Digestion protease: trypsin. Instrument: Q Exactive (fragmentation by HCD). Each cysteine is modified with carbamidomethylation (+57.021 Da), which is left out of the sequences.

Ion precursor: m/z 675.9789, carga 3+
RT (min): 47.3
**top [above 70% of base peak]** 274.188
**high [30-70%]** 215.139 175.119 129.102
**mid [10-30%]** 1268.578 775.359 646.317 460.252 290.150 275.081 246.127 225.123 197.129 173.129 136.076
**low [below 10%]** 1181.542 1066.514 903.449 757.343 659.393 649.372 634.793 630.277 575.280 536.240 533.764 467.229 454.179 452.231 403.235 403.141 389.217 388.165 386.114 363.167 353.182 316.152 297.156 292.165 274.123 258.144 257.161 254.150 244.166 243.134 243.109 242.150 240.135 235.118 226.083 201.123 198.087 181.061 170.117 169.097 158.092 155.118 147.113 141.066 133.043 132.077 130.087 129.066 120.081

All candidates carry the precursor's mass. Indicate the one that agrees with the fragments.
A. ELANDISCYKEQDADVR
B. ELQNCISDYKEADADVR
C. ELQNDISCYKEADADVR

ELQNCISDYKEADADVR, choice B. How many b and y ions does each candidate match? 6 for A, 15 for B and 12 for C.

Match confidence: almost certain, 99%
Matched peaks:
274.188 → y2
215.139 → a2
175.119 → y1
775.359 → y7
136.076 → Imm-Y
646.317 → y6
173.129 → internal-IS-CO
460.252 → y4
1268.578 → y11
275.081 → internal-NC
225.123 → b2-H2O
246.127 → internal-CI-CO
353.182 → b3-H2O
903.449 → y8
389.217 → y3
133.043 → Imm-C(cam)
1066.514 → y9
257.161 → y2-NH3
575.280 → y5
243.109 → internal-QN
292.165 → internal-YK
634.793 → y11^2
158.092 → y1-NH3
242.150 → internal-LQ
201.123 → internal-IS
452.231 → y8^2
1181.542 → y10
533.764 → y9^2
757.343 → y7-H2O
243.134 → b2
536.240 → internal-DYKE
274.123 → internal-CI
467.229 → b4-H2O
388.165 → internal-NCI
240.135 → internal-KE-H2O
403.141 → internal-QNC
316.152 → internal-ISD
258.144 → internal-KE